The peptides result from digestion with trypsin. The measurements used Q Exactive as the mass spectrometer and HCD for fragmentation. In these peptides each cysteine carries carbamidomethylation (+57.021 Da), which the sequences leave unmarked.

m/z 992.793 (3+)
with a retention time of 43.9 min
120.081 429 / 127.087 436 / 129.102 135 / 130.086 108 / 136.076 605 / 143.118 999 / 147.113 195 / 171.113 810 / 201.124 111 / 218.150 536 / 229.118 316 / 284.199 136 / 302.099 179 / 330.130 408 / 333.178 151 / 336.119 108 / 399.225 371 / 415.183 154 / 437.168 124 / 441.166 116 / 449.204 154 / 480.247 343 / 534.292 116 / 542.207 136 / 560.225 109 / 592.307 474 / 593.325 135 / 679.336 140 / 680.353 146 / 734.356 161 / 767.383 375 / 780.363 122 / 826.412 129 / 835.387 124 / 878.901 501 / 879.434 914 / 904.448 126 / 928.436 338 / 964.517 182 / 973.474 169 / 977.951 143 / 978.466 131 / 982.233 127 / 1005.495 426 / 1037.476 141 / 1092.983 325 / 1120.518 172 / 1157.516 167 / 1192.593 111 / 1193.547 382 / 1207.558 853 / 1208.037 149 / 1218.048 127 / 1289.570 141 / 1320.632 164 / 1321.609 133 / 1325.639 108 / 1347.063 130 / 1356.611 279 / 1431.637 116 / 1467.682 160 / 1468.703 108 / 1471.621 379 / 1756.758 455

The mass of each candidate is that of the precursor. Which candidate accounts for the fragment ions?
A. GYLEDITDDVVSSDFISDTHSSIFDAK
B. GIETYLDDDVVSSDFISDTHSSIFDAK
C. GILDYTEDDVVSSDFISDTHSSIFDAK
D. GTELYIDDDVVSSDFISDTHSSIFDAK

C, peptide GILDYTEDDVVSSDFISDTHSSIFDAK.

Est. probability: 99%
Assignments:
imm F 120.081
y1-H2O 129.102
y1-NH3 130.086
imm Y 136.076
a2 143.118
y1 147.113
b2 171.113
y2-NH3 201.124
y2 218.150
int LD 229.118
b3 284.199
int DDV 330.130
y3 333.178
b4 399.225
int SSDF 437.168
y4 480.247
y5 593.325
y6 680.353
y13++ 734.356
y7 767.383
y15++ 835.387
y16++ 878.901
y8 904.448
y17++ 928.436
y9 1005.495
y20++ 1092.983
y10 1120.518
y21++ 1157.516
y11 1207.558
y22++ 1208.037
y23++ 1289.570
y12 1320.632
y13 1467.682